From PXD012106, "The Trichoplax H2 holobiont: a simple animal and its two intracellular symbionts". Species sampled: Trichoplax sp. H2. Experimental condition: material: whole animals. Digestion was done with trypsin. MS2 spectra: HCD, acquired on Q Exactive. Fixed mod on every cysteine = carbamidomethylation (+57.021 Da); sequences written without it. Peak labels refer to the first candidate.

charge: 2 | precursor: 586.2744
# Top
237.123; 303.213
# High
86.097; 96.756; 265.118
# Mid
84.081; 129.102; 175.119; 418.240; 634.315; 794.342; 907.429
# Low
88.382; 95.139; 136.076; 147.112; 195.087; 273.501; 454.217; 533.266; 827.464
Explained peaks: 175.119 y1, 303.213 y2, 418.240 y3, 533.266 y4, 634.315 y5, 794.342 y6, 907.429 y7, 454.217 y7 2+, 265.118 b2, 237.123 a2, 84.081 immonium K-NH3, 86.097 immonium L/I, 136.076 immonium Y
Best match: TYICTN(+0.98)DKR (high, 99%)
Chemical formula: C48H78N14O18S
Error: +0.3 ppm
Explained intensity: 77%
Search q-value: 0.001
Precursor neutral mass: 1170.534 Da
Stretches of unproven order: T1-Y2